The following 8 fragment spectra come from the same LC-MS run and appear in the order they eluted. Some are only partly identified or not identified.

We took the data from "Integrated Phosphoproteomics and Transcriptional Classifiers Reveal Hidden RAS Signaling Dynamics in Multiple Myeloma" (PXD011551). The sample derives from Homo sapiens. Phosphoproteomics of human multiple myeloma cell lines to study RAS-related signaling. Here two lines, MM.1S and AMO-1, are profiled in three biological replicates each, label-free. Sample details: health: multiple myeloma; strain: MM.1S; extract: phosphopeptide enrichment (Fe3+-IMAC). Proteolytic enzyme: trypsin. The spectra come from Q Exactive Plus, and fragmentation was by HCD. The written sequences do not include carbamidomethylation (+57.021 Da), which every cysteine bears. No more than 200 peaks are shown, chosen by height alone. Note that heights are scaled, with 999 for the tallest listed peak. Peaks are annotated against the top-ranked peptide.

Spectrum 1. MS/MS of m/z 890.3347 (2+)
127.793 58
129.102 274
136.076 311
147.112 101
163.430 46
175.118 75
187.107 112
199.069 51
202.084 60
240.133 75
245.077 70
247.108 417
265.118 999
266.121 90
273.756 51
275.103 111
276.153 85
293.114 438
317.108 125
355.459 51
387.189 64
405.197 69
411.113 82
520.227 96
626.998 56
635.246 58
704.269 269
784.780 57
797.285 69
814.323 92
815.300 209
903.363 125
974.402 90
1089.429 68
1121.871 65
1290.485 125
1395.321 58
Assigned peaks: 129.102 y1-H2O | 136.076 imm. Y | 147.112 y1 | 187.107 int. VS | 245.077 int. DE | 265.118 a2 | 266.121 a2 13C | 275.103 b2-H2O | 276.153 y2 | 293.114 b2 | 317.108 int. SND | 387.189 y3-H2O | 405.197 y3 | 520.227 y4 | 635.246 y5 | 704.269 y6-H3PO4 | 903.363 y8-H3PO4 | 974.402 y9-H3PO4 | 1089.429 y10-H3PO4 | 1290.485 y12-H3PO4
Putative peptide: EYVSNDAAQS(ph)DDEEK
Estimated confidence: 99%
Precursor mass error: +1.6 ppm

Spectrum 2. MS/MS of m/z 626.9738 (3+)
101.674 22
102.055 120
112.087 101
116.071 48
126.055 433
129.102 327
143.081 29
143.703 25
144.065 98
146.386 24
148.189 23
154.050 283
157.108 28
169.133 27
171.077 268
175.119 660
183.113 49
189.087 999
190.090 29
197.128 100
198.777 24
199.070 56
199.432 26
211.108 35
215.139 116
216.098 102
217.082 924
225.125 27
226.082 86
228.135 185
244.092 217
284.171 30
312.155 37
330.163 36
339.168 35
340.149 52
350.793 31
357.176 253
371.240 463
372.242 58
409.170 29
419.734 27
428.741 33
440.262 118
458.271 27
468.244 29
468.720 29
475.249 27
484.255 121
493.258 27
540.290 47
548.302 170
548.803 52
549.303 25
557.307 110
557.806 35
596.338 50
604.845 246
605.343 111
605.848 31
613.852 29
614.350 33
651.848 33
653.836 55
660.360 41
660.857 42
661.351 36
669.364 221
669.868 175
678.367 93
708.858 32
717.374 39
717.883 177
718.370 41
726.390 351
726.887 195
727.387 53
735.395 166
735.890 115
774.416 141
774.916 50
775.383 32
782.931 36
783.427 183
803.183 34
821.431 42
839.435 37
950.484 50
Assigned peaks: 102.055 imm. E | 112.087 imm. R-NH3 | 157.108 y1-H2O | 169.133 int. PV-CO | 175.119 y1 | 189.087 a2 | 190.090 a2 13C | 197.128 int. PV | 199.070 b2-H2O | 216.098 int. NE-CO | 217.082 b2 | 226.082 int. NE-H2O | 228.135 int. LN | 244.092 int. NE | 312.155 b3-H2O | 330.163 b3 | 339.168 int. ELN-H2O | 357.176 int. ELN | 371.240 y3 | 372.242 y3 13C | 419.734 y7-H3PO4^2 | 440.262 y4-H3PO4 | 468.720 y7^2 | 484.255 y8-H3PO4^2 | 548.302 y9-H3PO4^2 | 548.803 y9-H3PO4^2 13C | 549.303 y9-H3PO4^2 13C2 | 604.845 y10-H3PO4^2 | 605.343 y10-H3PO4^2 13C | 605.848 y10-H3PO4^2 13C2 | 653.836 y10^2 | 669.364 y11-H3PO4^2 | 669.868 y11-H3PO4^2 13C | 718.370 y11^2 | 726.390 y12-H3PO4^2 | 726.887 y12-H3PO4^2 13C | 727.387 y12-H3PO4^2 13C2 | 775.383 y12^2 | 782.931 y13-H3PO4^2
Putative peptide: SELNEIKENQRS(ph)PVR
Estimated confidence: 99%
Precursor mass error: -0.0 ppm

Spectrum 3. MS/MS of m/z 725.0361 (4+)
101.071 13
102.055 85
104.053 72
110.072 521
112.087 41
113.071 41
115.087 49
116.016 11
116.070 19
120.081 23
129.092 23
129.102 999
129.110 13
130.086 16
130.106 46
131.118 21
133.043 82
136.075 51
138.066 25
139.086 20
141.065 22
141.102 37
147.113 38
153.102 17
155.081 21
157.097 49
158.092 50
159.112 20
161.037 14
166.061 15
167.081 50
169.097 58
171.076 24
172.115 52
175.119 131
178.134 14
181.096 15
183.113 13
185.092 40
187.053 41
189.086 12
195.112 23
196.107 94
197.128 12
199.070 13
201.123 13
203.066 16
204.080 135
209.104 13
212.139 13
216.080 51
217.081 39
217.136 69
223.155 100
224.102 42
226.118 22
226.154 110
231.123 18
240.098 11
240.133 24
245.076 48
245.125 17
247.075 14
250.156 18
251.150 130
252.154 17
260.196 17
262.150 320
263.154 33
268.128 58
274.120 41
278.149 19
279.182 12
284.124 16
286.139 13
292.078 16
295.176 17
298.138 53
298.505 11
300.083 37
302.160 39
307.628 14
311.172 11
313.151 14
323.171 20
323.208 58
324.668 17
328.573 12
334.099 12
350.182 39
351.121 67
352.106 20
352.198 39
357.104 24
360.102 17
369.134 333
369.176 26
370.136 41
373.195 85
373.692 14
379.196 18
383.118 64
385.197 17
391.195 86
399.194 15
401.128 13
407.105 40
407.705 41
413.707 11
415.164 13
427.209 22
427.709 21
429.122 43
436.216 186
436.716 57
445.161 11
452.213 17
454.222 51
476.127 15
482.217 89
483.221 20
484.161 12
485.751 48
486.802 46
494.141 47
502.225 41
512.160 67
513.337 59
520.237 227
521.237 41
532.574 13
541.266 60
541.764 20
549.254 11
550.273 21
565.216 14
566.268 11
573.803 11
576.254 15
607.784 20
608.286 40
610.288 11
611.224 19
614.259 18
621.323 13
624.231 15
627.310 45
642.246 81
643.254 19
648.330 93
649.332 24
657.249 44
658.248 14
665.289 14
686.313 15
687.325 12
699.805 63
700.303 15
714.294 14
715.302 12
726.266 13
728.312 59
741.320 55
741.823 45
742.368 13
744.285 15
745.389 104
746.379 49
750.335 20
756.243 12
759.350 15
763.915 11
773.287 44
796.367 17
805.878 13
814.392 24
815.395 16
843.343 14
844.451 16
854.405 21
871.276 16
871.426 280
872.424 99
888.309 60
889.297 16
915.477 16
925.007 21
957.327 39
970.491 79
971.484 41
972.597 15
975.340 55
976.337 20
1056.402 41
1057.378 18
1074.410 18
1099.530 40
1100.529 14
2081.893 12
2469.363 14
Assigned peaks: 102.055 imm. E | 104.053 imm. M | 110.072 imm. H | 112.087 imm. R-NH3 | 129.102 int. VG-CO | 130.106 int. VG-CO 13C | 133.043 a1 | 157.097 int. VG | 158.092 y1-NH3 | 175.119 y1 | 189.086 int. ES-CO | 199.070 int. ES-H2O | 203.066 int. DS | 204.080 a2 | 209.104 int. AH | 217.081 int. ES | 223.155 int. HL-CO | 226.154 int. PK | 245.076 int. DE | 245.125 y2-NH3 | 247.075 int. MD | 251.150 int. HL | 252.154 int. HL 13C | 262.150 y2 | 263.154 y2 13C | 268.128 int. EVG-H2O | 274.120 int. LC | 286.139 int. EVG | 292.078 int. CM | 324.668 y5^2 | 351.121 b3-H2O | 360.102 int. DDE | 369.134 b3 | 370.136 b3 13C | 373.195 y6^2 | 391.195 y3 | 407.105 int. CMD | 407.705 y7-H3PO4^2 | 436.216 y8-H3PO4^2 | 436.716 y8-H3PO4^2 13C | 454.222 a4 | 482.217 b4 | 483.221 b4 13C | 485.751 y9-H3PO4^2 | 502.225 y4-H2O | 520.237 y4 | 521.237 y4 13C | 550.273 y10-H3PO4^2 | 607.784 y11-H3PO4^2 | 624.231 b5-H2O | 642.246 b5 | 643.254 b5 13C | 648.330 y5 | 649.332 y5 13C | 745.389 y6 | 773.287 b6 | 871.426 y8-H3PO4 | 872.424 y8-H3PO4 13C | 888.309 b7 | 957.327 b8-H2O | 970.491 y9-H3PO4 | 975.340 b8 | 976.337 b8 13C | 1056.402 b9-H2O | 1074.410 b9 | 1099.530 y10-H3PO4 | 1100.529 y10-H3PO4 13C
Putative peptide: CAHLCMDSVKTS(ph)DDEVGS(ph)PKEESR
Estimated confidence: 50%
Could also be: CAHLCMDSVKT(ph)SDDEVGS(ph)PKEESR (30%); CAHLCMDS(ph)VKTSDDEVGS(ph)PKEESR (20%)
These differ only in where the modification sits.

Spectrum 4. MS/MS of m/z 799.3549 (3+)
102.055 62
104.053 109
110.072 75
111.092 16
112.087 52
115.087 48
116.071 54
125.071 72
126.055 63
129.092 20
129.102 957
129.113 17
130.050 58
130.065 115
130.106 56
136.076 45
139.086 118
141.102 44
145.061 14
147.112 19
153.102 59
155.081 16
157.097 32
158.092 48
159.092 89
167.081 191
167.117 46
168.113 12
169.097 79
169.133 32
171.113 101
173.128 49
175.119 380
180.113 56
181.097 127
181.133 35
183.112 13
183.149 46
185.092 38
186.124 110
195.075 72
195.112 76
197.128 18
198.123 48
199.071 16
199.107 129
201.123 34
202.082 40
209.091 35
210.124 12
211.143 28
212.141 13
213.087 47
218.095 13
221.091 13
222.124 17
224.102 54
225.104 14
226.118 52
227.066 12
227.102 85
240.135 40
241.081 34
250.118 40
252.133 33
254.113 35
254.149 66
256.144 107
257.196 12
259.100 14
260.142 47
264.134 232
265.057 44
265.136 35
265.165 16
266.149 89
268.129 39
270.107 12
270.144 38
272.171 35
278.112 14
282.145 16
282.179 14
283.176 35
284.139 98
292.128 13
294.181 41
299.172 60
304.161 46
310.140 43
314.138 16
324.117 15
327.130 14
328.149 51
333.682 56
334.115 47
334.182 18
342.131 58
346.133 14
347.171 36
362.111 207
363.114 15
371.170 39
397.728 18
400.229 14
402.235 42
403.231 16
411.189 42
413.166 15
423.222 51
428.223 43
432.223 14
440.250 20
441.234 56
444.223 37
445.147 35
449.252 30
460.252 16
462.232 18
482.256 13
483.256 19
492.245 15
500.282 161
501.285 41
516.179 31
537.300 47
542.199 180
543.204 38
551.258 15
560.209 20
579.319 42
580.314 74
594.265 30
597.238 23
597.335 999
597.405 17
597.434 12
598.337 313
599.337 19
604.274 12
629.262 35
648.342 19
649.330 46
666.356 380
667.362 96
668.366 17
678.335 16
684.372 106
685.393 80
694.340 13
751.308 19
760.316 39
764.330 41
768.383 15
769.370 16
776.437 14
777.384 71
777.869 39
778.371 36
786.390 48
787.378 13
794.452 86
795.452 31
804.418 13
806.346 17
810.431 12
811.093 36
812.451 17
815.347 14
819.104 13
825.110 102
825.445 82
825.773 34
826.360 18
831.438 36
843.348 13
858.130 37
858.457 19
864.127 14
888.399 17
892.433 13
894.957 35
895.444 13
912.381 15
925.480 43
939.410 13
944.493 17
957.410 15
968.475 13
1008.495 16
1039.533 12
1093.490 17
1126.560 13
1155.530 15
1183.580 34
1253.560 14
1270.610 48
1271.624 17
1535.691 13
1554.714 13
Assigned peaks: 102.055 imm. E | 104.053 imm. M | 112.087 imm. R-NH3 | 129.113 imm. R | 158.092 y1-NH3 | 159.092 imm. W | 168.113 b2-H2O | 169.097 b2-NH3 | 175.119 y1 | 186.124 b2 | 265.165 b3-H2O | 266.149 b3-NH3 | 283.176 b3 | 294.181 int. PPV | 299.172 y5^2 | 304.161 y2 | 333.682 y6-H3PO4^2 | 334.182 y6-H3PO4^2 13C | 346.133 int. SGSN | 362.111 int. PPS(ph) | 363.114 int. PPS(ph) 13C | 371.170 int. PWS | 397.728 y7-H3PO4^2 | 403.231 y3 | 423.222 int. PPVE | 449.252 b5-H3PO4 | 483.256 y4-NH3 | 500.282 y4 | 501.285 y4 13C | 560.209 int. PPS(ph)PT | 579.319 y5-H2O | 580.314 y5-NH3 | 597.335 y5 | 598.337 y5 13C | 599.337 y5 13C2 | 666.356 y6-H3PO4 | 667.362 y6-H3PO4 13C | 668.366 y6-H3PO4 13C2 | 764.330 y6 | 777.384 y14-H3PO4^2 | 794.452 y7-H3PO4 | 795.452 y7-H3PO4 13C | 826.360 y14^2 | 892.433 y7 | 1039.533 y9-H3PO4 | 1126.560 y10-H3PO4 | 1183.580 y11-H3PO4 | 1270.610 y12-H3PO4 | 1271.624 y12-H3PO4 13C
Putative peptide: GKPPS(ph)PTPWSGSNMKS(ph)PPVER
Estimated confidence: 65%
Could also be: GKPPSPT(ph)PWSGSNMKS(ph)PPVER (30%)
These differ only in where the modification sits.

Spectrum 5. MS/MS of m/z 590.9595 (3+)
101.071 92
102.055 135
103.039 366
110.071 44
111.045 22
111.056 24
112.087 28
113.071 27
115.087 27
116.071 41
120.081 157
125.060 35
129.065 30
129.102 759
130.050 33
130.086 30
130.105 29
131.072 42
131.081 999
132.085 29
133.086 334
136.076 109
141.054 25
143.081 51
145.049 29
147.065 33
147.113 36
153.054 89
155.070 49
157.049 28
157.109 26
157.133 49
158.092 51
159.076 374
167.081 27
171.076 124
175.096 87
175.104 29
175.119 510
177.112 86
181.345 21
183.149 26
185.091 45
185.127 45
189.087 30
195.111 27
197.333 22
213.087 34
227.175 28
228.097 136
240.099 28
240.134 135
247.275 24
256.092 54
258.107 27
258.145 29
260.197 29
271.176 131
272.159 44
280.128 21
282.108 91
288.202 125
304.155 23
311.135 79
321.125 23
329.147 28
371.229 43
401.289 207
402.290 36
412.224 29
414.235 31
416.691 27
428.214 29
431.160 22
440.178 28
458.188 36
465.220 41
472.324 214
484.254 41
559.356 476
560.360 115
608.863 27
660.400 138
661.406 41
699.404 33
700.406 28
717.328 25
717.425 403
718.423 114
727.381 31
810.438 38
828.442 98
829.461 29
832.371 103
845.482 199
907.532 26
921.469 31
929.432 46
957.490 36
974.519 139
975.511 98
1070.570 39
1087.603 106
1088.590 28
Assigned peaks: 101.071 imm. Q | 102.055 imm. E | 112.087 imm. R-NH3 | 131.081 a2 | 132.085 a2 13C | 157.109 y1-H2O | 157.133 int. AL-CO | 158.092 y1-NH3 | 159.076 b2 | 171.076 int. TS-H2O | 175.119 y1 | 185.127 int. AL | 189.087 int. TS | 227.175 int. LI | 228.097 b3-H3PO4 | 240.099 int. EQ-H2O | 240.134 int. EK-H2O | 258.107 int. EQ | 258.145 int. EK | 271.176 y2-NH3 | 272.159 int. SAL | 288.202 y2 | 329.147 b4-H3PO4 | 371.229 int. EKL | 401.289 y3 | 402.290 y3 13C | 414.235 y8-H2O^2 | 428.214 int. LEQG | 458.188 b5-H3PO4 | 472.324 y4 | 559.356 y5 | 560.360 y5 13C | 660.400 y6 | 661.406 y6 13C | 699.404 y7-H2O | 700.406 y7-H2O 13C | 717.425 y7 | 718.423 y7 13C | 845.482 y8 | 957.490 y9-NH3 | 974.519 y9 | 1070.570 y10-NH3 | 1087.603 y10
Putative peptide: SAS(ph)TEKLEQGTSALIR
Estimated confidence: 70%
Could also be: SAST(ph)EKLEQGTSALIR (25%)
These differ only in where the modification sits.

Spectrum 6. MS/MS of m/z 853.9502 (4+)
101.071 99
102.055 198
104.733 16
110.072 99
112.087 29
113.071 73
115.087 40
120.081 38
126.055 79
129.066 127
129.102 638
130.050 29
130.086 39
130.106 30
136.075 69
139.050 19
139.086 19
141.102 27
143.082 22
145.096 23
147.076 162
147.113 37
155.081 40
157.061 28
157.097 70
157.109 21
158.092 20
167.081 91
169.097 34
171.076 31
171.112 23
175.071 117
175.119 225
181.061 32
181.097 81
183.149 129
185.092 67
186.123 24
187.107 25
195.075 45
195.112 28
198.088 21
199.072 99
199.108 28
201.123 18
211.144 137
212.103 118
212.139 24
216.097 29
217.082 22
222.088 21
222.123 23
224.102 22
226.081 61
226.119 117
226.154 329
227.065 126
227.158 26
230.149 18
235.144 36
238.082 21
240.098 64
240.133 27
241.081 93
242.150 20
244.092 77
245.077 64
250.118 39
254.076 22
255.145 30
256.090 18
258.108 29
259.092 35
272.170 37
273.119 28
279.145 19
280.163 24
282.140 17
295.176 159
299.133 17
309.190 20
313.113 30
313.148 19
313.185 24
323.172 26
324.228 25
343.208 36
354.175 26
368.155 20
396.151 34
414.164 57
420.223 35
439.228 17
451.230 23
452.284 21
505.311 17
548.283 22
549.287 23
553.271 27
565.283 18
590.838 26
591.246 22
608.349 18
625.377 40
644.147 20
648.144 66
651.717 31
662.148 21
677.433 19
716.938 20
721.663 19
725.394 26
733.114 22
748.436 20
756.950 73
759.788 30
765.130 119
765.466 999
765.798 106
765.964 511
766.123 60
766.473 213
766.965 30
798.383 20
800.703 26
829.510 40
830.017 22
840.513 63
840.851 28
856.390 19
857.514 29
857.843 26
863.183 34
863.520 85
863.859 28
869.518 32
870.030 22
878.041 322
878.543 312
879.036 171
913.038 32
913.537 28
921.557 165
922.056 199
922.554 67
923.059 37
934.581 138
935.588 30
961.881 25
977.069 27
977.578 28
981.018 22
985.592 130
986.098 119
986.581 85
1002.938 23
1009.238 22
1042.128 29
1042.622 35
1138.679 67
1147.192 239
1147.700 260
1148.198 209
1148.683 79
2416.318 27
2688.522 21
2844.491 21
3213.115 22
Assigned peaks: 101.071 imm. Q | 112.087 imm. R-NH3 | 147.076 a2 | 157.061 b2-H2O | 157.109 y1-H2O | 158.092 y1-NH3 | 175.071 b2 | 175.119 y1 | 244.092 b3-H2O | 255.145 y2-NH3 | 272.170 y2 | 295.176 int. SPK-H2O | 313.148 int. QSP | 313.185 int. SPK | 324.228 int. PLL | 452.284 int. PLLQ | 608.349 y5-NH3 | 625.377 y5 | 677.433 int. PKPLLQ | 716.938 y13^2 | 756.950 y14-NH3^2 | 765.130 y21^3 | 765.466 y14^2 | 765.964 y14^2 13C | 829.510 y15^2 | 830.017 y15^2 13C | 869.518 y16-NH3^2 | 878.041 y16^2 | 878.543 y16^2 13C | 913.038 y17-NH3^2 | 913.537 y17-NH3^2 13C | 921.557 y17^2 | 922.056 y17^2 13C | 922.554 y17^2 13C2 | 923.059 y17^2 13C3 | 934.581 y8 | 935.588 y8 13C | 961.881 y26^3 | 977.069 y18-NH3^2 | 977.578 y18-NH3^2 13C | 985.592 y18^2 | 986.098 y18^2 13C | 1042.128 y19^2 | 1042.622 y19^2 13C | 1138.679 y21-NH3^2 | 1147.192 y21^2 | 1147.700 y21^2 13C | 1148.198 y21^2 13C2
Putative peptide: SSSST(ph)PTS(ph)PKPLLQSPKPSLAARPVIPQKPR
Estimated confidence: 35%
Could also be: SSSS(ph)TPTS(ph)PKPLLQSPKPSLAARPVIPQKPR (10%); SSS(ph)STPTS(ph)PKPLLQSPKPSLAARPVIPQKPR (10%); SSS(ph)ST(ph)PTSPKPLLQSPKPSLAARPVIPQKPR (10%)
These differ only in where the modification sits.

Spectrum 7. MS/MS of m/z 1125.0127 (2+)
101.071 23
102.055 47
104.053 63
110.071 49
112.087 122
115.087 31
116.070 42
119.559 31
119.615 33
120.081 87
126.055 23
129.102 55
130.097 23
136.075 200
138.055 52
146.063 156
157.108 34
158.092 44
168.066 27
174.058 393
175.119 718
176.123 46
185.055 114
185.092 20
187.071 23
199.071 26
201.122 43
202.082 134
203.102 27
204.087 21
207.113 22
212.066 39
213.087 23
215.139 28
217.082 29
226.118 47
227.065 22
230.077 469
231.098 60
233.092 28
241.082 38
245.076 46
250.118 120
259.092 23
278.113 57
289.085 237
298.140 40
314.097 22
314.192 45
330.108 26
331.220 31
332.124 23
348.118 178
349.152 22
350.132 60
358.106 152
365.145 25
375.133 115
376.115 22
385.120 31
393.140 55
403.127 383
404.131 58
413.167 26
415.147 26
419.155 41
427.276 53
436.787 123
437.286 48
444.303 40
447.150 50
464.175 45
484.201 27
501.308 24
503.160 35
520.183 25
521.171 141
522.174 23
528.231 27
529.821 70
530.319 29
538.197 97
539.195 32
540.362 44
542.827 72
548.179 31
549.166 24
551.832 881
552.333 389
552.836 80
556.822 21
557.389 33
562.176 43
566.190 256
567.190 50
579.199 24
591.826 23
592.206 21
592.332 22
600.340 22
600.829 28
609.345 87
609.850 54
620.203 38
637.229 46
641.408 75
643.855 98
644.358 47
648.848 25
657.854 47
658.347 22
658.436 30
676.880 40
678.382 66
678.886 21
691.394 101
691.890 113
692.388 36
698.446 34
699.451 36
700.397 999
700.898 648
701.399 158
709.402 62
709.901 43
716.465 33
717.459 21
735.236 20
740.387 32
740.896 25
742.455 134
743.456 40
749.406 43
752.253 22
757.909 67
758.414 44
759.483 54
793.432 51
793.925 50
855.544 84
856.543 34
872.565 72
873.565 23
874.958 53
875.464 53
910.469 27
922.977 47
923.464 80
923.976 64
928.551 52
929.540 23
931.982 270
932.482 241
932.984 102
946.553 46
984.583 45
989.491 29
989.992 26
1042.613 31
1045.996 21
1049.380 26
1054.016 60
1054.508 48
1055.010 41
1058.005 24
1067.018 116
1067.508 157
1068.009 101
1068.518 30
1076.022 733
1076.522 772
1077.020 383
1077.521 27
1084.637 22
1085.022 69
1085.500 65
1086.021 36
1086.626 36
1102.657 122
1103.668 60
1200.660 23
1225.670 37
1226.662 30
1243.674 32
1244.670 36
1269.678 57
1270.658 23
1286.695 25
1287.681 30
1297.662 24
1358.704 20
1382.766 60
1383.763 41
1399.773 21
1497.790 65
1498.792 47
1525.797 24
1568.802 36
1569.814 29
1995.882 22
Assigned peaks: 102.055 imm. E | 104.053 imm. M | 112.087 imm. R-NH3 | 136.075 imm. Y | 146.063 a1 | 157.108 y1-H2O | 158.092 y1-NH3 | 174.058 b1 | 175.119 y1 | 176.123 y1 13C | 185.092 int. TT-H2O | 187.071 int. AD | 199.071 int. DT-H2O | 202.082 int. DN-CO | 203.102 int. TT | 213.087 int. TE-H2O | 215.139 int. LT | 217.082 int. DT | 230.077 int. DN | 231.098 int. TE | 250.118 int. NY-CO | 278.113 int. NY | 289.085 b2 | 314.192 y2-NH3 | 331.220 y2 | 349.152 int. NYA | 350.132 int. YAD | 375.133 a3 | 385.120 b3-H2O | 393.140 int. DNY | 403.127 b3 | 404.131 b3 13C | 427.276 y3-NH3 | 444.303 y3 | 464.175 int. DNYA | 538.197 a4 | 539.195 a4 13C | 540.362 y4-NH3 | 542.827 y9-H2O^2 | 548.179 b4-H2O | 549.166 b4-NH3 | 551.832 y9^2 | 552.333 y9^2 13C | 552.836 y9^2 13C2 | 557.389 y4 | 566.190 b4 | 567.190 b4 13C | 600.340 y10-H2O^2 | 600.829 y10-NH3^2 | 609.345 y10^2 | 609.850 y10^2 13C | 620.203 b5-NH3 | 637.229 b5 | 641.408 y5-NH3 | 643.855 y11-H3PO4^2 | 644.358 y11-H3PO4^2 13C | 658.436 y5 | 700.397 y12-H3PO4^2 | 700.898 y12-H3PO4^2 13C | 701.399 y12-H3PO4^2 13C2 | 740.387 y12-H2O^2 | 742.455 y6-NH3 | 743.456 y6-NH3 13C | 752.253 b6 | 757.909 y13-H3PO4^2 | 758.414 y13-H3PO4^2 13C | 759.483 y6 | 793.432 y14-H3PO4^2 | 855.544 y7-NH3 | 856.543 y7-NH3 13C | 872.565 y7 | 873.565 y7 13C | 874.958 y15-H3PO4^2 | 875.464 y15-H3PO4^2 13C | 931.982 y16-H3PO4^2 | 932.482 y16-H3PO4^2 13C | 932.984 y16-H3PO4^2 13C2 | 984.583 y8-NH3 | 989.491 y17-H3PO4^2 | 989.992 y17-H3PO4^2 13C | 1049.380 b9-H3PO4 | 1076.022 p-H3PO4^2 | 1076.522 p-H3PO4^2 13C | 1077.020 p-H3PO4^2 13C2 | 1077.521 p-H3PO4^2 13C3 | 1084.637 y9-H2O | 1102.657 y9 | 1103.668 y9 13C | 1200.660 y10-NH3 | 1286.695 y11-H3PO4
Putative peptide: (ac)-MDNYADLS(ph)DTELTTLLRR
Estimated confidence: 99%
Precursor mass error: +1.1 ppm

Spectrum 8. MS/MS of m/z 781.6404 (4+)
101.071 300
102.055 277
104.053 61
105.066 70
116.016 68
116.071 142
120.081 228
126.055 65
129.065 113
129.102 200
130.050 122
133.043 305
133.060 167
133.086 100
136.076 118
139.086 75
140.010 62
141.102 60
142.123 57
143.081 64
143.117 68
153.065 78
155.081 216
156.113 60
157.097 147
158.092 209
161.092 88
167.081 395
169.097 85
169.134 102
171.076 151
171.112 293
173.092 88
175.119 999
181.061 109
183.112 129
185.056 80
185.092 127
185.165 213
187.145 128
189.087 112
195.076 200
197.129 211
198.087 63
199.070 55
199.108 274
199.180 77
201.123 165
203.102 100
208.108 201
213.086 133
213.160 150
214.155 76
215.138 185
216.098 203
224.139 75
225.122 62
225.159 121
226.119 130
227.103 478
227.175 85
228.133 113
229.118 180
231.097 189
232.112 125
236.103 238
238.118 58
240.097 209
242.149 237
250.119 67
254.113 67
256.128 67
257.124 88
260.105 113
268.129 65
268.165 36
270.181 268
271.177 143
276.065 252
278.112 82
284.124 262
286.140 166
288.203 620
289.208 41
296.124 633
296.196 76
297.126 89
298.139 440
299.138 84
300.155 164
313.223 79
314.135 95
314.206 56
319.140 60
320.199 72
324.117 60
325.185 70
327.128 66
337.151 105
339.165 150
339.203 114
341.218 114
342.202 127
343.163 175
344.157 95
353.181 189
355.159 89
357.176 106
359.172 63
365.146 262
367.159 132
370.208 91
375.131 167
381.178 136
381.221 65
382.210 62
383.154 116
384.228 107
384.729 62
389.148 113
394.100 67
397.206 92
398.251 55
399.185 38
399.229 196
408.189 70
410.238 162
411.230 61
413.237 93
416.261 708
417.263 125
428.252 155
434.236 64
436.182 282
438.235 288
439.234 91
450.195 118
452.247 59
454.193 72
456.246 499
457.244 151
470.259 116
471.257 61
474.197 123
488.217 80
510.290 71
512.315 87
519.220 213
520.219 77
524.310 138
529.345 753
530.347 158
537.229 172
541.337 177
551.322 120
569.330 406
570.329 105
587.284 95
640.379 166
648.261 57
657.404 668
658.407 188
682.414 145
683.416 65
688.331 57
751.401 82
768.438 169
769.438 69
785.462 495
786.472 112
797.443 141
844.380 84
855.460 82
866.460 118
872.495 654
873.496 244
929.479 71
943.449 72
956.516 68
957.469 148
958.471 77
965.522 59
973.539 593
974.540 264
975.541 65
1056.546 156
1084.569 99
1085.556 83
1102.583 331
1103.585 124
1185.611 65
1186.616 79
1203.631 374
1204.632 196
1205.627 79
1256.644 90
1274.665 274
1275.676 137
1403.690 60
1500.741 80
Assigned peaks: 101.071 imm. Q | 102.055 imm. E | 129.102 int. GV-CO | 133.043 imm. C(cam) | 143.117 a2 | 155.081 int. AT-H2O | 157.097 int. GV | 158.092 y1-NH3 | 161.092 int. TS-CO | 171.076 int. TS-H2O | 171.112 b2 | 173.092 int. AT | 175.119 y1 | 185.165 int. VL-CO | 187.145 int. LT-CO | 189.087 int. TS | 197.129 int. LT-H2O | 198.087 int. SQ-H2O | 199.108 int. PE-CO | 199.180 int. II-CO | 201.123 int. DI-CO | 203.102 int. TE-CO | 213.086 int. TE-H2O | 213.160 int. VL | 214.155 int. QL-CO | 215.138 int. LT | 216.098 int. SQ | 227.103 int. PE | 227.175 int. II | 228.133 int. GVA | 229.118 int. DI | 231.097 int. TE | 232.112 int. CV-CO | 242.149 int. QL | 257.124 int. QQ | 260.105 int. CV | 270.181 b3 | 271.177 y2-NH3 | 276.065 int. DC | 286.140 int. VAD | 288.203 y2 | 289.208 y2 13C | 296.196 int. VLT-H2O | 298.139 int. PEA | 300.155 int. ADI | 313.223 a4 | 314.206 int. VLT | 341.218 b4 | 342.202 int. DII | 343.163 int. GVAD | 344.157 int. SQQ | 359.172 int. CVV | 370.208 int. QQL | 375.131 int. DCV | 389.148 int. IDC | 394.100 int. S(ph)PE | 398.251 y3-H2O | 399.185 int. PEAT | 413.237 int. ADII | 416.261 y3 | 417.263 y3 13C | 428.252 a5 | 438.235 b5-H2O | 439.234 b5-H2O 13C | 456.246 b5 | 488.217 int. IDCV | 512.315 y4-NH3 | 529.345 y4 | 530.347 y4 13C | 541.337 a6 | 551.322 b6-H2O | 569.330 b6 | 570.329 b6 13C | 640.379 y5-NH3 | 657.404 y5 | 658.407 y5 13C | 682.414 b7 | 683.416 b7 13C | 768.438 y6-NH3 | 769.438 y6-NH3 13C | 785.462 y6 | 786.472 y6 13C | 797.443 b8 | 855.460 y7-NH3 | 872.495 y7 | 873.496 y7 13C | 929.479 a9 | 956.516 y8-NH3 | 957.469 b9 | 958.471 b9 13C | 973.539 y8 | 974.540 y8 13C | 975.541 y8 13C2 | 1056.546 b10 | 1084.569 y9-H2O | 1085.556 y9-NH3 | 1102.583 y9 | 1103.585 y9 13C | 1185.611 y10-H2O | 1186.616 y10-H2O 13C | 1203.631 y10 | 1204.632 y10 13C | 1205.627 y10 13C2 | 1274.665 y11 | 1275.676 y11 13C
Putative peptide: LGVADIIDCVVLTSS(ph)PEATETSQQLQLR
Estimated confidence: 60%
Could also be: LGVADIIDCVVLTS(ph)SPEATETSQQLQLR (25%); LGVADIIDCVVLT(ph)SSPEATETSQQLQLR (15%)
These differ only in where the modification sits.